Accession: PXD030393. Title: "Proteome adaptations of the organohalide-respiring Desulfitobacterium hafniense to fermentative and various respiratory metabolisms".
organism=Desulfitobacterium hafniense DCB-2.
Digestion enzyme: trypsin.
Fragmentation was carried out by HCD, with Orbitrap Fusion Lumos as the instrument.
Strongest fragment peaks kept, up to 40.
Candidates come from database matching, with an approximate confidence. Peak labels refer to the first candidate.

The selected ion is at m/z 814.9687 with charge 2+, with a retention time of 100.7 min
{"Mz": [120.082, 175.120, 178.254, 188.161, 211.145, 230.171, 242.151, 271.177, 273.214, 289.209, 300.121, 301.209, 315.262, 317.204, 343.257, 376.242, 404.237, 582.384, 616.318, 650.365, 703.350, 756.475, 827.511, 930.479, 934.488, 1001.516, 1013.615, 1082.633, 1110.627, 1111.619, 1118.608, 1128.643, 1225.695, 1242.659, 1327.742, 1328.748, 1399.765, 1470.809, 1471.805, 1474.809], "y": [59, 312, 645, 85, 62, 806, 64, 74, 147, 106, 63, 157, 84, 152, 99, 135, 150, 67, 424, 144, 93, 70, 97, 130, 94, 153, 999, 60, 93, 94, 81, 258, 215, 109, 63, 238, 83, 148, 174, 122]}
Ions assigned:
y1 +R 175.120
y8 756.475
y9 +A 827.511
y11 +SV 1013.615
y12 +N[Deamidated] 1128.643
y13 +P 1225.695
b1 +[TMT6plex]-S 317.204
b2 +S 404.237
b4 +PN[Deamidated] 616.318
b5 +S 703.350
b8 +VAG 930.479
b9 +A 1001.516
b12 +LAG 1242.659
y2-NH3 271.177
y12-H2O 1110.627
y12-NH3 1111.619
a1 289.209
a2 376.242
int(GAL) 242.151
int(SPN[Deamidated]) 300.121
intact tag 230.171
Putative peptide: [TMT6plex]-SSPN[Deamidated]SVAGALAGVLR, very strong, 99%
Precursor mass error: +8.1 ppm
Explained intensity: 64%
Bond coverage: 11 of 14
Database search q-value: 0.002
From protein: Stage V sporulation protein S (Dhaf_3101, B8G063)
Position in protein: 10-24
Taxon: Desulfitobacterium hafniense
Neutral mass: 1627.923 Da